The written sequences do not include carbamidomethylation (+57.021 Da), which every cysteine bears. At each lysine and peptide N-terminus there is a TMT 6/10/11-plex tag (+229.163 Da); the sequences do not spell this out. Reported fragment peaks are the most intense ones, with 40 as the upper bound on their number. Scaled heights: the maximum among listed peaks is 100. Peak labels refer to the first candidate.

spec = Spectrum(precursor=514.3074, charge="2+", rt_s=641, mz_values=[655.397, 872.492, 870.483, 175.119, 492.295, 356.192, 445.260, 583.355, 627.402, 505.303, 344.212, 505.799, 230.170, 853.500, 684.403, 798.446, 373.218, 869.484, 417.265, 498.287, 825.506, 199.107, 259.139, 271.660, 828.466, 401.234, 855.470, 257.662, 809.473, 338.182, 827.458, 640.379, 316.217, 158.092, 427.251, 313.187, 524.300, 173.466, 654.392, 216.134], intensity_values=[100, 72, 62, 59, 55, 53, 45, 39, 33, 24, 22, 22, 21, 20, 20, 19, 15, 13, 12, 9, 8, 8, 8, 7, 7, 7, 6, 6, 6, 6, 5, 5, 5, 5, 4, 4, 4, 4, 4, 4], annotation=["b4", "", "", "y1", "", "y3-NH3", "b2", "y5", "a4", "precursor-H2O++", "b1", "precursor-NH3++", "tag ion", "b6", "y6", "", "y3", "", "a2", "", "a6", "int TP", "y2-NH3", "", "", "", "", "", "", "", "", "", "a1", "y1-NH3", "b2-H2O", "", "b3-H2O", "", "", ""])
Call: NTPIPTR
ID confidence: fairly confident
Explained intensity: 64%; Backbone bonds with an ion: 4 of 6; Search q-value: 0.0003; Organism: Chaetomium thermophilum; Measured neutral mass: 1026.600 Da; Order not fixed by the main ion series: P3-I4, P5-T6

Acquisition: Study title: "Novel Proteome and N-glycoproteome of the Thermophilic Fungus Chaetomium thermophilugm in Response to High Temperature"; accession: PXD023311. The sample was prepared from Thermochaetoides thermophila. The sample: strain: CGMCC 3.17990; material: mycelium; medium: CCM medium; time: 3 days growth; temperature: 30, 50 and 55 °C mixed in one TMT set; fraction: 13. Protein cleavage by trypsin. Fragment spectra were generated by HCD and measured on Q Exactive Plus.